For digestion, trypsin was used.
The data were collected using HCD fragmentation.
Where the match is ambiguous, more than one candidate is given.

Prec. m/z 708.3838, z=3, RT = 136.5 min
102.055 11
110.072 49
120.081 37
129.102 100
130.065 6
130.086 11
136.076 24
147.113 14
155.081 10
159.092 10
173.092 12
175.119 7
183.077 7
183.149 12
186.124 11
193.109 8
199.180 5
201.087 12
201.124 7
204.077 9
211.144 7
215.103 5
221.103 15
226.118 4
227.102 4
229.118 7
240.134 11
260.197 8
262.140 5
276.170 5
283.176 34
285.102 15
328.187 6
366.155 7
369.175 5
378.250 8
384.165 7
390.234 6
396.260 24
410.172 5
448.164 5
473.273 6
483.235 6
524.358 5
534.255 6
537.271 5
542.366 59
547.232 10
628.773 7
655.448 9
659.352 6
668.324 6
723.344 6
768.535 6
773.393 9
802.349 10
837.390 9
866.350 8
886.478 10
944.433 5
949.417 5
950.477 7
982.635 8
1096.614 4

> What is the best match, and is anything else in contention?
HM[Oxidation]YVFGDFKDVLIPGKLK (very strong)

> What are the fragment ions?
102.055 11 unknown
110.072 49 immonium H
120.081 37 immonium F
129.102 100 y1-H2O
130.065 6 unknown
130.086 11 y1-NH3
136.076 24 immonium Y
147.113 14 y1
155.081 10 unknown
159.092 10 unknown
173.092 12 unknown
175.119 7 unknown
183.077 7 unknown
183.149 12 unknown
186.124 11 unknown
193.109 8 unknown
199.180 5 unknown
201.087 12 unknown
201.124 7 unknown
204.077 9 unknown
211.144 7 unknown
215.103 5 unknown
221.103 15 b2-CH4SO
226.118 4 unknown
227.102 4 unknown
229.118 7 unknown
240.134 11 unknown
260.197 8 y2
262.140 5 unknown
276.170 5 unknown
283.176 34 internal PGK
285.102 15 b2
328.187 6 internal DVL
366.155 7 unknown
369.175 5 unknown
378.250 8 unknown
384.165 7 b3-CH4SO
390.234 6 unknown
396.260 24 internal IPGK
410.172 5 internal M[Oxidation]YV
448.164 5 b3
473.273 6 unknown
483.235 6 b4-CH4SO
524.358 5 unknown
534.255 6 unknown
537.271 5 unknown
542.366 59 y5
547.232 10 b4
628.773 7 b10²⁺
655.448 9 y6
659.352 6 unknown
668.324 6 unknown
723.344 6 unknown
768.535 6 y7
773.393 9 unknown
802.349 10 b7-CH4SO
837.390 9 unknown
866.350 8 b7
886.478 10 unknown
944.433 5 unknown
949.417 5 b8-CH4SO
950.477 7 unknown
982.635 8 y9
1096.614 4 unknown